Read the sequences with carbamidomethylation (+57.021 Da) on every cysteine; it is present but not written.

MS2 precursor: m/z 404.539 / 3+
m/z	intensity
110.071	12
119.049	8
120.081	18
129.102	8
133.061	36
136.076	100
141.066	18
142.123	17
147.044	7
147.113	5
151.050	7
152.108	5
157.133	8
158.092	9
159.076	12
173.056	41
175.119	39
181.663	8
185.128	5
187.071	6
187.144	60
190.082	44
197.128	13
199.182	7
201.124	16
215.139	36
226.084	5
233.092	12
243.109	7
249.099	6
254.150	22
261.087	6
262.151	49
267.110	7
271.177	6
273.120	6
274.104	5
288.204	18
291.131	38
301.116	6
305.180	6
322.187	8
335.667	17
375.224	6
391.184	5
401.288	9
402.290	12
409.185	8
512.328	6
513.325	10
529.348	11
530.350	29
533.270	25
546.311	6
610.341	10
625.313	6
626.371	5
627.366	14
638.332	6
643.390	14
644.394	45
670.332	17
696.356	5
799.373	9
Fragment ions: y2 262.151, y1 175.119, y5 533.270, y6 670.332, y6++ 335.667, imm(H) 110.071, a2 159.076, y1-NH3 158.092, y7 799.373, b2 187.071, y7-H2O++ 391.184
Proposed sequence: ADILEHGVDSR (99%)
Chemical formula: C50H82N16O19; Calculated monoisotopic mass: 1210.5942 Da; Intensity explained: 19%; Bonds covered: 6 of 10; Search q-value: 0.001; Protein match: Trehalase (Rv2402, P71741)

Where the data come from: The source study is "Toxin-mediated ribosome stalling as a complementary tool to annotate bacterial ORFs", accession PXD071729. The sample is from Mycobacterium tuberculosis H37Rv. Peptides were generated by digestion with trypsin. For these measurements the instrument was Orbitrap Eclipse.